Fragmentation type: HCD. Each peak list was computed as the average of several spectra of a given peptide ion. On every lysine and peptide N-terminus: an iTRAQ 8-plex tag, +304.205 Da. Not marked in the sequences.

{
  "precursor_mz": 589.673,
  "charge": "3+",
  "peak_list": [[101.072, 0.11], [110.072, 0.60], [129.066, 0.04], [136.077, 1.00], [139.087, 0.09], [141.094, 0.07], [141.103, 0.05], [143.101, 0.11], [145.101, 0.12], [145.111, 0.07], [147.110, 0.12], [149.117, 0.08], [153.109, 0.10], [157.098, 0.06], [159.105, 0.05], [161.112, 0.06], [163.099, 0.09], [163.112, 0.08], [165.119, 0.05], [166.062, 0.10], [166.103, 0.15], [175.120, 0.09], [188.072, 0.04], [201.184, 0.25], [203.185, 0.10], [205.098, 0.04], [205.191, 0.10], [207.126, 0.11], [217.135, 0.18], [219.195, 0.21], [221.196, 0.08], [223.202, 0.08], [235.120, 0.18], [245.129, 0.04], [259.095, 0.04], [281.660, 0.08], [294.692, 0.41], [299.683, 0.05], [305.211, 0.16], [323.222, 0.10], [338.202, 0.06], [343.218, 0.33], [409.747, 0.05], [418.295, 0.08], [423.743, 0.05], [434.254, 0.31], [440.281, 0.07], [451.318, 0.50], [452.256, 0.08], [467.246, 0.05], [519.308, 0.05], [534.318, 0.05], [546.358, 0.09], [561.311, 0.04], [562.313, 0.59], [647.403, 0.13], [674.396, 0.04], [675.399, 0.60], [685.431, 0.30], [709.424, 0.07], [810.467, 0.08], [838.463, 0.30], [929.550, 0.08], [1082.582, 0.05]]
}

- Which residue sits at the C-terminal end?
  Lysine [K].

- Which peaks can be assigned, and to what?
  101.07	immonium Q
110.07	immonium H
136.08	immonium Y
207.13	internal PH-28
217.14	internal PF-28
235.12	internal PH
245.13	internal PF
294.69	y2^2
305.21	tag ion
343.22	y3^2
434.25	b1
451.32	y1
534.32	a2
562.31	b2
647.40	a3
675.40	b3
685.43	y3
810.47	a4
838.46	b4
929.55	y5
1082.58	b6

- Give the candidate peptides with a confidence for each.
  EQLYPFPHK (99%)